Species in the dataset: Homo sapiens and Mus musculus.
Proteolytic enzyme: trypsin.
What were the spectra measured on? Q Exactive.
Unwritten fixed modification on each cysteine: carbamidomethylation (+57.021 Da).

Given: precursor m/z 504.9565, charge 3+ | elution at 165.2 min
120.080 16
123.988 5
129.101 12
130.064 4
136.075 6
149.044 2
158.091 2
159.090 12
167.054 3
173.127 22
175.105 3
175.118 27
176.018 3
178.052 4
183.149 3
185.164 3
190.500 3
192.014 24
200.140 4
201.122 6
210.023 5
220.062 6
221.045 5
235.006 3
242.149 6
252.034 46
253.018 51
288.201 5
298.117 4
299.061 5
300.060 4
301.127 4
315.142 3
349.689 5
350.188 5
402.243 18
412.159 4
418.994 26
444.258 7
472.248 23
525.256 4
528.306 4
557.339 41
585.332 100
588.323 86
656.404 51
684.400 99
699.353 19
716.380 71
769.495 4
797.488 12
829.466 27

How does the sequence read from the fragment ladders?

Precursor record: m/z 504.9565 | charge 3+ | neutral mass 1511.848 Da.

y ions, from the C-terminus, starting at water plus a proton (19.018):
y1 175.118: +156.100 = R
y2 288.201: +113.083 = L/I
y3 402.243: +114.042 = N
y4 588.323: +186.080 = W
y5 716.380: +128.057 = Q
y6 829.466: +113.086 = L/I
Last y -> MH+ (whole peptide): 683.39 = an open gap

b ions read from the N-terminal end; the starting point is a proton (1.007):
b? 472.248: +471.241 = an open gap
b? 585.332: +113.084 = L/I
b? 684.400: +99.068 = V
b? 797.488: +113.088 = L/I

That gives {471.241}LVLQWNLR; these steps do not settle the rest. Any L could be I.

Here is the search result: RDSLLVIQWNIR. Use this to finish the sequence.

RDSL accounts for the 471.241 gap (calc. 471.244).
Calculated mass 1511.857 Da; observed 1511.848 Da.

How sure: very high, 99%
Fragment annotation:
ion	m/z
y(1)-NH3+	158.091
imm W	159.090
internal SL-CO	173.127
y(1)+	175.118
internal SL	201.122
internal IQ	242.149
y(2)+	288.201
internal WN	301.127
internal QW	315.142
y(3)+	402.243
a(4)+	444.258
b(4)+	472.248
a(5)+	557.339
b(5)+	585.332
y(4)+	588.323
a(6)+	656.404
b(6)+	684.400
y(5)-NH3+	699.353
y(5)+	716.380
b(7)+	797.488
y(6)+	829.466